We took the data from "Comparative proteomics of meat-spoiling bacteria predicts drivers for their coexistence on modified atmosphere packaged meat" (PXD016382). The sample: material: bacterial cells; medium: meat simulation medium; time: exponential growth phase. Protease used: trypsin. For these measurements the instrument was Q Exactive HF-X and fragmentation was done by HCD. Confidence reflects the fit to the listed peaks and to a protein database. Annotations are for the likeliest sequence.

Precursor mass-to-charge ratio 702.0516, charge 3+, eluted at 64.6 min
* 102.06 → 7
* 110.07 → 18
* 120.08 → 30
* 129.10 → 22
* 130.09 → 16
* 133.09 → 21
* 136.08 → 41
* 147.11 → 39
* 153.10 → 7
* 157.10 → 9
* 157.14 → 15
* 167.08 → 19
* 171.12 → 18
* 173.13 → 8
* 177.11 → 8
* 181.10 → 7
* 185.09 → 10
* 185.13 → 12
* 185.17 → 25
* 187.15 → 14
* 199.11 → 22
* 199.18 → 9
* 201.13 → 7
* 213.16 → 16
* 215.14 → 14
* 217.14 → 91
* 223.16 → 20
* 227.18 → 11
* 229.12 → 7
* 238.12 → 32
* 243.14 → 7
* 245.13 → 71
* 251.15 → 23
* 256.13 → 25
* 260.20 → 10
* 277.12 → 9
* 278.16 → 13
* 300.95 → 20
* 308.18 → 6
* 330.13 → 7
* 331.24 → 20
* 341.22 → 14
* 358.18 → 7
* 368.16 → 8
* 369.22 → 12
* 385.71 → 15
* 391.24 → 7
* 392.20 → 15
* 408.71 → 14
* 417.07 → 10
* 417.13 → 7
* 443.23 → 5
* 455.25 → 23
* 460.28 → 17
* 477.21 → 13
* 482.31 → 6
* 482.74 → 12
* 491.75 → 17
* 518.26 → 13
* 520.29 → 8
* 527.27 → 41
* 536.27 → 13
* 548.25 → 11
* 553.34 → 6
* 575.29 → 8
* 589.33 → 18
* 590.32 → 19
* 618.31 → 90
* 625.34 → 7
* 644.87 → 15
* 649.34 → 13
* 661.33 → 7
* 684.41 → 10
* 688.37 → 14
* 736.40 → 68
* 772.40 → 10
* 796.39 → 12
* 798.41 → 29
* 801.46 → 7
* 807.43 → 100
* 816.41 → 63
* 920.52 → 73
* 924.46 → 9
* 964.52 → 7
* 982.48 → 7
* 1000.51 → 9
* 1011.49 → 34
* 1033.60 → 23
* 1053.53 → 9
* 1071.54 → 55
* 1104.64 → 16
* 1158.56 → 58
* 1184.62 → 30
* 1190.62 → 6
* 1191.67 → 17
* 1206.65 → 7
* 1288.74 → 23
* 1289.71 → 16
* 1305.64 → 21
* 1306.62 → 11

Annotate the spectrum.
ion	m/z
y1 +K	147.11
y2 +L	260.20
y3 +A	331.24
y4 +E	460.28
y5 +E	589.33
y6 +F	736.40
y7 +A	807.43
y8 +I	920.52
y9 +I	1033.60
y10 +A	1104.64
y11 +S	1191.67
y12 +P	1288.74
y12²⁺	644.87
b2 +HI	251.15
b3 +G	308.18
b4 +F	455.25
b5 +Y	618.31
b6²⁺ +P	358.18
b7 +T	816.41
b7²⁺	408.71
b9 +PS	1000.51
b10 +A	1071.54
b10²⁺	536.27
b11 +I	1184.62
y1-H2O	129.10
y1-NH3	130.09
b7-H2O	798.41
b9-H2O	982.48
b9-H2O²⁺	491.75
b10-H2O	1053.53
b10-H2O²⁺	527.27
a2	223.16
a5	590.32
int PS-CO	157.10
int AI-CO	157.14
int PS-H2O	167.08
int IG	171.12
int PT-H2O	181.10
int PS	185.09
int AI	185.13
int PT	199.11
int II-CO	199.18
int II	227.18
int PSA-H2O	238.12
int PSA	256.13
int FE	277.12
int EEA	330.13
int GFY	368.16
int PSAI	369.22
int AFEE	477.21
int PSAIIA	553.34
imm(E)	102.06
imm(H)	110.07
imm(F)	120.08
imm(Y)	136.08

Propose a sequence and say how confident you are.
HIGFYPTPSAIIAFEEALK - 0.99

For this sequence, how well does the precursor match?
Calculation gives m/z 702.0420, hence an error of +13.7 ppm.

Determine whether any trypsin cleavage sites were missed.
Zero missed sites.

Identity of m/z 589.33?
The signal at m/z 589.33 is annotated y5: the last 5 residues (EEALK), charge 1+.